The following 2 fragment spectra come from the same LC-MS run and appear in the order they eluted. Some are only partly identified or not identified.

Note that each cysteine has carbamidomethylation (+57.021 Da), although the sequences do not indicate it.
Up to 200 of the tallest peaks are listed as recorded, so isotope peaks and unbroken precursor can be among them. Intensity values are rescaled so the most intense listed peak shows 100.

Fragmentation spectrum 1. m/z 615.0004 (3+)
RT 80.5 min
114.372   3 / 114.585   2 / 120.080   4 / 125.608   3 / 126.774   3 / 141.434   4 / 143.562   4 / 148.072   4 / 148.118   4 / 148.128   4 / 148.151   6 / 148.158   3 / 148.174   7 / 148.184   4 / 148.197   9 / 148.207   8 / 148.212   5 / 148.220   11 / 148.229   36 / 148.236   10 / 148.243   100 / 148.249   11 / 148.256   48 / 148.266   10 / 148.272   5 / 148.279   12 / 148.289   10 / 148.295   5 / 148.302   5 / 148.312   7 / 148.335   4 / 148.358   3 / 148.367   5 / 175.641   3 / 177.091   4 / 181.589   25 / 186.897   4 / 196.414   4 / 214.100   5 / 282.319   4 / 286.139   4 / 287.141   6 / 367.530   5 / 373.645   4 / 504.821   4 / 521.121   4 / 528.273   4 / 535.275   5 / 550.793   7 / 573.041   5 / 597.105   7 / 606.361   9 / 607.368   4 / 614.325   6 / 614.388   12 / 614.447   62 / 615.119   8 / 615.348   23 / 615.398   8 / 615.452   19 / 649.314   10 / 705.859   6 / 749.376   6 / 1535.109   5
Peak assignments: 606.36 y5 | 286.14 b3 | 120.08 imm(F) | 607.37 y5 isotope
What it could be: {"GDLGVEIPVEEVIFAQK": "doubtful"}

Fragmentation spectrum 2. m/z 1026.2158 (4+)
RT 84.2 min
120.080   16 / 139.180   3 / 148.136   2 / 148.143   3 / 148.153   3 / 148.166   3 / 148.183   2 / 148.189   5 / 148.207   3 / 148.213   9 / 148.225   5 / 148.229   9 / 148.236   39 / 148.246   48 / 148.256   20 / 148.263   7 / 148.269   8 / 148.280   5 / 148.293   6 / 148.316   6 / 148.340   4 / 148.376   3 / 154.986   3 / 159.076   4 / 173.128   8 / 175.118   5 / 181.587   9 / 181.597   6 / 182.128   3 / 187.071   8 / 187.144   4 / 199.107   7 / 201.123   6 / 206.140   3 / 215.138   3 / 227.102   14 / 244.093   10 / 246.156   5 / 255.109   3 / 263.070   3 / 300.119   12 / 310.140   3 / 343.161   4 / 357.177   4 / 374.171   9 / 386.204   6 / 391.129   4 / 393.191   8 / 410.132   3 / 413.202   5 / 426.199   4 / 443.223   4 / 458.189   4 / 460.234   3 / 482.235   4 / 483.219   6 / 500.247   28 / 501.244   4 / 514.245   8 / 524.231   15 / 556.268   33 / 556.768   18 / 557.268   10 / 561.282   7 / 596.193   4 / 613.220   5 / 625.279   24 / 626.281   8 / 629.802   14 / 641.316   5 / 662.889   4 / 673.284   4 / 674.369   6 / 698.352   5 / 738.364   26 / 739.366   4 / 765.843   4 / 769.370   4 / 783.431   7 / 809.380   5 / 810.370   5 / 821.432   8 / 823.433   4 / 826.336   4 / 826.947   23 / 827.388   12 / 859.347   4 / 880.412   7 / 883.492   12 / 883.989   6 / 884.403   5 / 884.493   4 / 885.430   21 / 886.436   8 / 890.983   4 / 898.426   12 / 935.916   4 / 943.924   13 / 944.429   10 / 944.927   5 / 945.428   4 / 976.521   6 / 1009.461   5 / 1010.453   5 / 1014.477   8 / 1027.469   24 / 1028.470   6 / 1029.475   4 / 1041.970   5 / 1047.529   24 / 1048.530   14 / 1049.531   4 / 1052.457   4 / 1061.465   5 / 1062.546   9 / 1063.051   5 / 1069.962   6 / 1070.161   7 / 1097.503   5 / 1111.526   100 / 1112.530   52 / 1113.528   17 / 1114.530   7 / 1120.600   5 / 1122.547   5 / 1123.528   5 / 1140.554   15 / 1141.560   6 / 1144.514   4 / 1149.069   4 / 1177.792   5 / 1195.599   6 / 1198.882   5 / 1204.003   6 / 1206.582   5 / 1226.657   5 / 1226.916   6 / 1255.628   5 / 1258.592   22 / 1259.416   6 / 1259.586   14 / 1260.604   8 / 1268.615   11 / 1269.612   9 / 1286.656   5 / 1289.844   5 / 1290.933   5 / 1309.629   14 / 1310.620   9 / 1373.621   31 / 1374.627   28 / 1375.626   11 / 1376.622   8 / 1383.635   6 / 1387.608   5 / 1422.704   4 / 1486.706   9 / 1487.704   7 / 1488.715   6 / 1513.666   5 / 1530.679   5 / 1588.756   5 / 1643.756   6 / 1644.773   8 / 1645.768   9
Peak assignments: 175.12 y1 | 246.16 y2 | 393.19 y3 | 524.23 y4 | 625.28 y5 | 738.36 y6 | 885.43 y7 | 443.22 y7²⁺ | 1014.48 y8 | 1111.53 y9 | 556.27 y9²⁺ | 1258.59 y10 | 629.80 y10²⁺ | 1373.62 y11 | 1486.71 y12 | 1644.77 y14 | 201.12 b2 | 386.20 b4 | 500.25 b5 | 698.35 b7 | 827.39 b8 | 898.43 b9 | 1140.55 b11 | 1268.62 b12 | 1383.64 b13 | 1530.68 b14 | 1643.76 b15 | 460.23 y4-CH4SO | 561.28 y5-CH4SO | 674.37 y6-CH4SO | 821.43 y7-CH4SO | 1047.53 y9-CH4SO | 1309.63 y11-CH4SO | 1422.70 y12-CH4SO | 482.24 b5-H2O | 483.22 b5-NH3 | 809.38 b8-H2O | 810.37 b8-NH3 | 880.41 b9-H2O | 1009.46 b10-H2O | 1122.55 b11-H2O | 1123.53 b11-NH3 | 173.13 a2 | 159.08 internal GT | 187.07 internal DA | 187.14 internal TI-CO | 199.11 internal PT | 215.14 internal TI | 227.10 internal PE | 244.09 internal QD | 263.07 internal DM[Oxidation] | 343.16 internal NEV | 357.18 internal LQD | 374.17 internal FPE | 391.13 internal QDM[Oxidation] | 458.19 internal NEVD | 641.32 internal PTEAEL | 120.08 imm(F) | 556.77 y9²⁺ isotope | 557.27 y9²⁺ 2nd isotope | 626.28 y5 isotope | 739.37 y6 isotope | 886.44 y7 isotope | 1048.53 y9-CH4SO isotope | 1049.53 y9-CH4SO 2nd isotope | 1112.53 y9 isotope | 1113.53 y9 2nd isotope | 1114.53 y9 3rd isotope | 1141.56 b11 isotope | 1259.59 y10 isotope | 1269.61 b12 isotope | 1374.63 y11 isotope | 1375.63 y11 2nd isotope | 1376.62 y11 3rd isotope | 1487.70 y12 isotope | 1488.72 y12 2nd isotope | 1645.77 y14 isotope
What it could be: {"SLGQNPTEAELQDM[Oxidation]INEVDADGNGTIDFPEFLTMM[Oxidation]AR": "fairly confident", "SLGQNPTEAELQDM[Oxidation]INEVDADGNGTIDFPEFLTM[Oxidation]MAR": "doubtful"}
Mass error: +1.3 ppm
Share of listed intensity explained: 60%

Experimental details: Protease: trypsin. The instrument in this experiment was Orbitrap Eclipse.